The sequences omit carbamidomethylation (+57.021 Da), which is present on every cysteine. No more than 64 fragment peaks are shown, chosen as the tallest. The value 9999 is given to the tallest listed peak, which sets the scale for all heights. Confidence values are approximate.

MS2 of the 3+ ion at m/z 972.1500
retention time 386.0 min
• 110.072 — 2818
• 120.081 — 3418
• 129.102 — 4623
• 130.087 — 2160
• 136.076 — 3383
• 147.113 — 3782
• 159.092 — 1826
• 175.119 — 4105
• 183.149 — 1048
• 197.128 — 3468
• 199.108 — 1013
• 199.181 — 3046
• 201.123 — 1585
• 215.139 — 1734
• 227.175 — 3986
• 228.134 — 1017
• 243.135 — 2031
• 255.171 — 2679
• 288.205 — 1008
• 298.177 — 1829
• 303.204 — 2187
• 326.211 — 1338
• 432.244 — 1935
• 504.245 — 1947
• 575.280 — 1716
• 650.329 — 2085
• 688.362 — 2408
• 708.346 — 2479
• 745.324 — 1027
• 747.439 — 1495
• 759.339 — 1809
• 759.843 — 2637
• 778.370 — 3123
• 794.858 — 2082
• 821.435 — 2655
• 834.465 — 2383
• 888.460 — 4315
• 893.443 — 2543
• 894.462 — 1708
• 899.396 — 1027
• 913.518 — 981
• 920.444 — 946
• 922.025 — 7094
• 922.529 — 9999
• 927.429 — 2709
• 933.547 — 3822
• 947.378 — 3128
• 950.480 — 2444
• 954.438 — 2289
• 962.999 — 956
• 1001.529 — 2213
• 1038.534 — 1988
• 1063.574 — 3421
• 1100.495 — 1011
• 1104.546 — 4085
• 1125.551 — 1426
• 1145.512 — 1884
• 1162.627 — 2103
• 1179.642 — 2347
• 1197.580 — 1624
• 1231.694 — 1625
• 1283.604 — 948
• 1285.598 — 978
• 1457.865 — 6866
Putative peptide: GTVTYIAPPGNYDTSDVVLELEFEGVK picked at isotope +1
Est. probability: 0.85
Monoisotopic mass: 2912.4331 Da; Explained intensity: 27%; Bonds covered: 9 of 26; Source protein: V-type proton ATPase catalytic subunit A (ATP6V1A, P38606); Precursor neutral mass: 2913.428 Da (M+1 peak); Order not shown by the fragments: G1-A7, P8-V17, E22-F23, G25-V26
Explained peaks: immonium F 120.081; y1-H2O 129.102; y1-NH3 130.087; immonium Y 136.076; y1 147.113; y3 303.204; y4 432.244; b5-H2O 504.245; b7-H2O 688.362; y6 708.346; y7 821.435; y8 950.480; y9 1063.574; y20++ 1104.546; y10 1162.627

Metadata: Organism(s): Homo sapiens. Sample conditions: material: ejaculated spermatozoa. Digestion was done with trypsin. The spectra were recorded with HCD fragmentation.